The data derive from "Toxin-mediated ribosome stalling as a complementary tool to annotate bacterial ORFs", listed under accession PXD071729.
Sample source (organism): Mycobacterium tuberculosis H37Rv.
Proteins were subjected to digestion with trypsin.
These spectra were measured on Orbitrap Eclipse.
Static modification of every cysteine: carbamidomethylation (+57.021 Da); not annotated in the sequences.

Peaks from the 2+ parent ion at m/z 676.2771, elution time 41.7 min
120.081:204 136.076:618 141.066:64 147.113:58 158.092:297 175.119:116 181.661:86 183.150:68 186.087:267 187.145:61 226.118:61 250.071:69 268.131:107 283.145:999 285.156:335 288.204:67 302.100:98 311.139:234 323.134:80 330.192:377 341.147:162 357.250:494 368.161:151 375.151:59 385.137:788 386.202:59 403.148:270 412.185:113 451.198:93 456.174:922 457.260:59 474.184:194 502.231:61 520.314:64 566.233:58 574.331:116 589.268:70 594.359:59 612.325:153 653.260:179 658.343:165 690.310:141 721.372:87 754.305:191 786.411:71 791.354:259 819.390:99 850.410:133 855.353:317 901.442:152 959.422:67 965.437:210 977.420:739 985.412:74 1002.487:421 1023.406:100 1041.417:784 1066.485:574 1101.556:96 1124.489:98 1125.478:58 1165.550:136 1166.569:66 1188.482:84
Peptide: YFGETTSDEM[Oxidation]R
Est. probability: 99%
Modifications: oxidation on M10
Monoisotopic mass: 1350.5398 Da
Precursor error: -0.1 ppm
Share of listed intensity explained: 41%
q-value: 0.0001
Protein: Phosphoribosylformylglycinamidine synthase subunit PurL (purL, P9WHL7)
Species: Mycobacterium tuberculosis
Measured neutral mass: 1350.540 Da
Order not fixed by the main ion series: S7-D8, E9-M10
Marked peaks: 175.12 [y(1)], 451.20 [y(3)], 653.26 [y(5)], 754.31 [y(6)], 855.35 [y(7)], 1041.42 [y(9)], 1188.48 [y(10)], 311.14 [b(2)], 368.16 [b(3)], 158.09 [y(1)-NH3], 690.31 [y(6)-CH4SO], 791.35 [y(7)-CH4SO], 977.42 [y(9)-CH4SO], 1023.41 [y(9)-H2O], 1124.49 [y(10)-CH4SO], 283.15 [a(2)], 120.08 [imm F], 136.08 [imm Y]
Probably mixed in: NAVTDEM[Oxidation]SAQLR (2+), giving 186.09 [b(2)], 285.16 [b(3)], 288.20 [y(2)], 386.20 [b(4)], 574.33 [y(5)], 850.41 [y(7)], 965.44 [y(8)], 1066.49 [y(9)], 1165.55 [y(10)]